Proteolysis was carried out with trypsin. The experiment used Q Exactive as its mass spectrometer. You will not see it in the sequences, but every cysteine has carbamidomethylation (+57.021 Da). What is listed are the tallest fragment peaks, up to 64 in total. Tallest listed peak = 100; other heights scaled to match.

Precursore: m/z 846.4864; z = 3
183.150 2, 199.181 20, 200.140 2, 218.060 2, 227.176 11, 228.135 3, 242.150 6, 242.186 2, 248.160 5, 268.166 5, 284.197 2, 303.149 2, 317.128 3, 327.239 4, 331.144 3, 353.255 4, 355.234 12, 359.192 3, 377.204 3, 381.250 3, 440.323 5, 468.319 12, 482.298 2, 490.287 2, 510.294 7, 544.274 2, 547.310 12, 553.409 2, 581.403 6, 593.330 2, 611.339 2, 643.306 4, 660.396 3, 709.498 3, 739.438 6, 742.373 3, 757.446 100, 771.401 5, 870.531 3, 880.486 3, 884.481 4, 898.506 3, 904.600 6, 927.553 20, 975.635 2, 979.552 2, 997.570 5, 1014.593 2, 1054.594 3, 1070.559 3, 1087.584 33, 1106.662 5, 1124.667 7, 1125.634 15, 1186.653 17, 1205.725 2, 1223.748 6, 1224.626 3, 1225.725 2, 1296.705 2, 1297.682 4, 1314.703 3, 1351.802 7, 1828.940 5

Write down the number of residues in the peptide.
Its length is 25 residues.

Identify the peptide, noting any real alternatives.
IIAGLLKPSSGSVQVCGIPLGLETK
Estimated probability: 0.98

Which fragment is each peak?
a2 199.181, internal-VQ-CO 200.140, internal-CG 218.060, b2 227.176, internal-VQ 228.135, internal-IAG 242.150, internal-LK 242.186, y2 248.160, internal-GIP 268.166, internal-GLL 284.197, internal-VCG 317.128, a4 327.239, internal-CGI 331.144, b4 355.234, y3-H2O 359.192, y3 377.204, internal-GIPL 381.250, a5 440.323, b5 468.319, b10-NH3^2 482.298, y4 490.287, internal-PLGLE 510.294, y5 547.310, a6 553.409, b6 581.403, internal-PLGLET 611.339, y6 660.396, b7 709.498, y7-H2O 739.438, y7 757.446, y8 870.531, y9 927.553, y10-NH3 1070.559, y10 1087.584, b12-H2O 1106.662, b12 1124.667, y11 1186.653, b13-H2O 1205.725, b13 1223.748, y12-H2O 1296.705, y12-NH3 1297.682, y12 1314.703, b14 1351.802, y18 1828.940

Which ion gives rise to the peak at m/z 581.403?
It is b6 at m/z 581.403: the first 6 residues (IIAGLL), charge 1+.

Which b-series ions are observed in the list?
b2, b4, b5, b6, b7, b12, b13 and b14.

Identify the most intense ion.
m/z 757.446 is assigned as y7, that is, the last 7 residues (PLGLETK), charge 1+.

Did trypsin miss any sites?
No.